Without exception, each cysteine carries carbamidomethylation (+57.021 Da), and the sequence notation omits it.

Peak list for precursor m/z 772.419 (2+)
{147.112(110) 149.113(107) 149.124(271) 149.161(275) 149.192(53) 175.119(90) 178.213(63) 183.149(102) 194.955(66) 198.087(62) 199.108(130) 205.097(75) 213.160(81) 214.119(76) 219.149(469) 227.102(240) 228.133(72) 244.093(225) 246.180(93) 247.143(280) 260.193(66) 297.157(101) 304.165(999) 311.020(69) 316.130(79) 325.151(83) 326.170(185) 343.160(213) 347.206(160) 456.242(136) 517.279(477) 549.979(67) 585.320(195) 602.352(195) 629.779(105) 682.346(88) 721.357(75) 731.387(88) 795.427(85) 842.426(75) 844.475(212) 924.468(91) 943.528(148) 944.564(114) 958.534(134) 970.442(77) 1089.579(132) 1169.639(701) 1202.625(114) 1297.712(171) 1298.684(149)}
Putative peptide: VFGAPEVLENLEVK [0.99]
PTMs: none | Monoisotopic mass: 1542.8294 Da | Intensity explained: 61% | Backbone bonds with an ion: 10 of 13 | Protein: Nuclear pore membrane glycoprotein 210 (NUP210, Q8TEM1) | Location: 1711-1724 | Order not shown by the fragments: V1-F2, P5-E6, N10-L11
Peak assignments: 147.112: y1, 246.180: y2, 602.352: y5, 731.387: y6, 844.475: y7, 943.528: y8, 585.320: y10 2+, 1297.712: y12, 247.143: b2, 304.165: b3, 1169.639: b11, 1298.684: b12, 682.346: b7-H2O, 795.427: b8-H2O, 924.468: b9-H2O, 219.149: a2, 199.108: int PE-CO, 205.097: int FG, 213.160: int VL, 227.102: int PE, 228.133: int NL, 244.093: int EN, 326.170: int PEV, 456.242: int VLEN

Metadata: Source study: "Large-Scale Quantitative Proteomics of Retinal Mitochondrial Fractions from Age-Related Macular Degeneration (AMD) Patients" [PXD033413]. The sample is from Homo sapiens. Recorded for this sample: material: retinal pigment epithelium, organelle-enriched fraction; clinical group: early AMD (Minnesota Grading System stage 2). Enzyme: trypsin. The instrument used was Orbitrap Fusion Lumos.